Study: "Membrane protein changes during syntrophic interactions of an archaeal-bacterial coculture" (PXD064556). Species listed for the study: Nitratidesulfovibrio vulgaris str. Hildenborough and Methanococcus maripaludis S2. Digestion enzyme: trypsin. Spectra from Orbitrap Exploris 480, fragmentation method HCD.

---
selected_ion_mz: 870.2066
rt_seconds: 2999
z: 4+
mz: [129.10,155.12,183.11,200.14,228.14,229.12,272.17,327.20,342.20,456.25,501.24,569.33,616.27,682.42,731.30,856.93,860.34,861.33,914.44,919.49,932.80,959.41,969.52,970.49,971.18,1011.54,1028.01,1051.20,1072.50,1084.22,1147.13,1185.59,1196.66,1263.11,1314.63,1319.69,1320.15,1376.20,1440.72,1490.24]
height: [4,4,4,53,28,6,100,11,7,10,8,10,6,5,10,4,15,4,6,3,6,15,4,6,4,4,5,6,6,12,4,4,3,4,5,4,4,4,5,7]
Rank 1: NIVELLAEEVNKAGGIN(deam)GNKVELIVEDDGGDPR
Confidence in the match: 0.95
Close rivals: none
Chemical formula: C148H245N41O55; Explained intensity: 85%; Bond coverage: 18 of 32; Source protein: Amino acid ABC transporter, periplasmic-binding protein (DVU_0712, Q72E67); Protein positions: 49-81; Species: Nitratidesulfovibrio vulgaris; Precursor neutral mass: 3476.797 Da; Order not shown by the fragments: N1-I2, A7-E9, V10-A13, G14-I16, G18-V21, G29-D31, P32-R33
Interpreted peaks: y2 (272.17), y5 (501.24), y6 (616.27), y7 (731.30), y8 (860.34), y9 (959.41), y10 (1072.50), y11 (1185.59), y12 (1314.63), y16++ (856.93), y17++ (914.44), y20++ (1028.01), y27+++ (932.80), y28+++ (970.49), y30+++ (1051.20), y31+++ (1084.22), b2 (228.14), b3 (327.20), b4 (456.25), b5 (569.33), b6 (682.42), b9 (1011.54), a2 (200.14), internal VE (229.12), internal IVE (342.20)